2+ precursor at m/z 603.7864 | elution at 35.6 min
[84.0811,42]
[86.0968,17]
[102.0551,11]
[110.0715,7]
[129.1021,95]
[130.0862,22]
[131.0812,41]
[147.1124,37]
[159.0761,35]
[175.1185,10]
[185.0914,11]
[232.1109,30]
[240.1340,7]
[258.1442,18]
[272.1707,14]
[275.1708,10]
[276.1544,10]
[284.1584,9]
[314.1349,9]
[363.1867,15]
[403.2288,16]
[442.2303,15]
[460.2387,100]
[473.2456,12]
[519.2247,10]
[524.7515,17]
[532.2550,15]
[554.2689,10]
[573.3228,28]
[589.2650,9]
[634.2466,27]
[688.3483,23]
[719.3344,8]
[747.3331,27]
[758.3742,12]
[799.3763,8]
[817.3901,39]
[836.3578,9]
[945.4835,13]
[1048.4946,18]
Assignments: 147.1124 = y1, 276.1544 = y2, 363.1867 = y3, 460.2387 = y4, 573.3228 = y5, 688.3483 = y6, 817.3901 = y7, 945.4835 = y8, 473.2456 = y8²⁺, 1048.4946 = y9, 524.7515 = y9²⁺, 159.0761 = b2, 519.2247 = b5, 634.2466 = b6, 747.3331 = b7, 129.1021 = y1-H2O, 130.0862 = y1-NH3, 258.1442 = y2-H2O, 442.2303 = y4-H2O, 799.3763 = y7-H2O, 131.0812 = a2, 719.3344 = a7, 185.0914 = int. PS, 232.1109 = int. CK, 314.1349 = int. PSE, 84.0811 = immonium K-NH3, 86.0968 = immonium L/I, 102.0551 = immonium E
What it could be:
- SACKEDIPSEK, 99%
Elemental formula: C49H83N13O20S
Theoretical neutral mass: 1205.5598 Da
Precursor mass error: -1.3 ppm
Matched intensity: 85%
Backbone bonds with an ion: 9 of 10
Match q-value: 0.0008
Neutral mass: 1205.558 Da
Residues the ladder does not order: S1-A2

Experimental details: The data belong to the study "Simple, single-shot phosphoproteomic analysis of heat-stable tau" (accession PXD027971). Species in the dataset: Macaca mulatta and Rattus norvegicus. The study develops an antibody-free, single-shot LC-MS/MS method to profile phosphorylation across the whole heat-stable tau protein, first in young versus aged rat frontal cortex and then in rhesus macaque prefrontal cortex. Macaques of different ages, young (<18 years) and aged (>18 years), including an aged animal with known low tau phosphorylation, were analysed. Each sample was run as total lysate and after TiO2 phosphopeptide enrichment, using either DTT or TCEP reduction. The sample: material: dorsolateral prefrontal cortex; time: 15.5 years of age; age group: young; extract: heat-stable fraction, total lysate (unenriched). The peptides result from digestion with trypsin. The mass spectrometer was Q Exactive.